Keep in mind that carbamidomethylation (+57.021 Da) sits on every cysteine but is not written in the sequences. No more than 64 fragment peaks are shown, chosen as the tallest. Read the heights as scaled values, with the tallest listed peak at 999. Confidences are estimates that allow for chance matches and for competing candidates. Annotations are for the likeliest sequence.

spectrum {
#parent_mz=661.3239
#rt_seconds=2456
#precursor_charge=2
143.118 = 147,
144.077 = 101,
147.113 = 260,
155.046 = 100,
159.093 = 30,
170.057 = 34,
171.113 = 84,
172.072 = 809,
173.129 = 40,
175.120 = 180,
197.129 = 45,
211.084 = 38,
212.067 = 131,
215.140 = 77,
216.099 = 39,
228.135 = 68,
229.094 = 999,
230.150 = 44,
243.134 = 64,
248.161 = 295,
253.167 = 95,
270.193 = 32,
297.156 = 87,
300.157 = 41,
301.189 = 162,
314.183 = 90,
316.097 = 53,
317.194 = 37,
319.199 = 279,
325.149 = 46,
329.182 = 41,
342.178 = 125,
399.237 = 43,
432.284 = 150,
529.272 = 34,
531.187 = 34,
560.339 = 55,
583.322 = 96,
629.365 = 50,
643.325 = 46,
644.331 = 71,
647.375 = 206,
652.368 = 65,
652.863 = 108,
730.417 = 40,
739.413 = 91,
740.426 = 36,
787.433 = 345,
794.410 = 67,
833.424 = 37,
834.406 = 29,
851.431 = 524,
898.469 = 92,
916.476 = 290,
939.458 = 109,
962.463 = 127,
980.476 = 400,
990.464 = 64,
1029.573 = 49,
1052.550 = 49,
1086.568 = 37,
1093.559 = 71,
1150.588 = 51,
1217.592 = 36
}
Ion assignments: y1 +K = 147.11 | y2 +T = 248.16 | y3 +A = 319.20 | y4 +L = 432.28 | y5 +Q = 560.34 | y6 +S = 647.38 | y7 +M(ox) = 794.41 | y8 +G = 851.43 | y9 +E = 980.48 | y10 +L = 1093.56 | y11 +G = 1150.59 | b2 +NG = 172.07 | b3 +G = 229.09 | b4 +L = 342.18 | y2-H2O = 230.15 | y3-H2O = 301.19 | y6-H2O = 629.37 | y7-CH4SO = 730.42 | y8-CH4SO = 787.43 | y8-H2O = 833.42 | y8-NH3 = 834.41 | y9-CH4SO = 916.48 | y9-H2O = 962.46 | b2-NH3 = 155.05 | b3-H2O = 211.08 | b3-NH3 = 212.07 | b4-NH3 = 325.15 | b10-CH4SO = 939.46 | a2 = 144.08 | a4 = 314.18 | int(GL-CO) = 143.12 | int(GL) = 171.11 | int(LE-CO) = 215.14 | int(SQ) = 216.10 | int(GGL) = 228.14 | int(LE) = 243.13 | int(GLE) = 300.16 | int(SQL) = 329.18
Sequences that fit:
* NGGLEGM(ox)SQLATK	very high, 99%
Modifications: oxidation on M7
Formula: C53H92N16O21S
Bond coverage: 11 of 12
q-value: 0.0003
Observed mass: 1320.633 Da

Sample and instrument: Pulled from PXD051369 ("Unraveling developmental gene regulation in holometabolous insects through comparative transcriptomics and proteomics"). Material from Bombyx mori was analysed. Experimental condition: material: whole animal; time: pupa, day 3 post-pupation; stage: pupa. Protein cleavage by trypsin. Precursors were fragmented using HCD; instrument: Orbitrap Exploris 480.